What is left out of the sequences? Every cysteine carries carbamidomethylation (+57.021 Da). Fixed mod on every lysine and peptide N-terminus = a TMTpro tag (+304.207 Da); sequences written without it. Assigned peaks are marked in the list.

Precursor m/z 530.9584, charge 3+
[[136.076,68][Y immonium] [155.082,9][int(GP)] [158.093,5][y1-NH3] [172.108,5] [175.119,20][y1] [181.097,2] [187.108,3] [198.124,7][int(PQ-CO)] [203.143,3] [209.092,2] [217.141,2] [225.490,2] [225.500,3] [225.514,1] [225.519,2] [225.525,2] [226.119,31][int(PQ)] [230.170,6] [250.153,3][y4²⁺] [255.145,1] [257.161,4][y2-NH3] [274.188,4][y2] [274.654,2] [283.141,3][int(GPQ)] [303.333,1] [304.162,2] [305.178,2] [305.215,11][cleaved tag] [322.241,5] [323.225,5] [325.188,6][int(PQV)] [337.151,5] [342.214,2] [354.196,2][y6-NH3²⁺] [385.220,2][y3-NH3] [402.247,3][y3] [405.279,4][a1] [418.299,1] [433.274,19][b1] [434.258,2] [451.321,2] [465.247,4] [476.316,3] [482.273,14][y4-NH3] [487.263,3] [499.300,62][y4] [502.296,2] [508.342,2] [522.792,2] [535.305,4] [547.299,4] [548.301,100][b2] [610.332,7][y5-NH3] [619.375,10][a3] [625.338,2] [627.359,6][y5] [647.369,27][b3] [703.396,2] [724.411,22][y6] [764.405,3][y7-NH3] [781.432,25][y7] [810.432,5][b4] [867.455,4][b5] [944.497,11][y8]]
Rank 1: QDVYGPQPQVR
Reliability: 99%
Other candidates: nothing close
Calculated mass: 1589.8486 Da
Mass error: +3.0 ppm
Explained intensity: 85%
Bonds covered: 10 of 10
Source protein: Catenin delta 1 (Ctnnd1, A0ABK0LIE1)
Position in protein: 254-264
Order taken from the database: none

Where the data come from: The sample derives from Rattus norvegicus. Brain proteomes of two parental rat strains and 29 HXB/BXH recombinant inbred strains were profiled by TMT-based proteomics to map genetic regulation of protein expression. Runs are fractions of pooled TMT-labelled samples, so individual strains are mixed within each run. Recorded for this sample: material: whole brain. Peptides were generated by digestion with trypsin. Fragment spectra were generated by HCD and measured on Orbitrap Fusion.